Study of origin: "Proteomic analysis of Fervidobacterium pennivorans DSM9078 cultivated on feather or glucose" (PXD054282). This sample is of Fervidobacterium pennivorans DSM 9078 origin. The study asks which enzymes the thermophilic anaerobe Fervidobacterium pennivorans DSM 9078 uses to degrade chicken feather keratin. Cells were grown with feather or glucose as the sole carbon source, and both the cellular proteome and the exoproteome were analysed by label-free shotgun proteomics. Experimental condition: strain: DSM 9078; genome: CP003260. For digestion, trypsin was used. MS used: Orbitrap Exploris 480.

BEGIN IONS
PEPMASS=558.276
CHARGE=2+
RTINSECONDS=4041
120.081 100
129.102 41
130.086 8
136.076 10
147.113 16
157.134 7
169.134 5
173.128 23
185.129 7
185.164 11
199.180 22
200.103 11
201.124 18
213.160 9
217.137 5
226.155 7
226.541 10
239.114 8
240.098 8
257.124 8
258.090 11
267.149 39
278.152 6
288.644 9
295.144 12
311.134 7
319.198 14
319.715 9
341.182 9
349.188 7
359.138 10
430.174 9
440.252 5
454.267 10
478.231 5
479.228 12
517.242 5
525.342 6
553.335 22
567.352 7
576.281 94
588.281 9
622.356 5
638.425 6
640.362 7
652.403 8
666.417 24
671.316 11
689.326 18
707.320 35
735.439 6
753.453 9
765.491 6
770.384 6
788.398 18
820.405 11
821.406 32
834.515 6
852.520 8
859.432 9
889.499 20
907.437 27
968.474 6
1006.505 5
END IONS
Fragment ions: 147.113 -> y1 +K, 278.152 -> y2 +M, 349.188 -> y3 +A, 478.231 -> y4 +E, 821.406 -> y7 +LTE, 968.474 -> y8 +F, 295.144 -> b2 +FF, 129.102 -> y1-H2O, 130.086 -> y1-NH3, 267.149 -> a2, 120.081 -> F immonium
Proposed sequence: FFLTEEAMK
Certainty: 0.90
PTMs: none; Molecular formula: C52H78N10O15S; Share of listed intensity explained: 29%; Bond coverage: 6 of 8; Protein: CRISPR-associated protein, Csx2 family (Ferpe_1541, H9UDL5); Precursor neutral mass: 1114.537 Da; Specificity: one end was not made by the enzyme; Order not shown by the fragments: L3-E5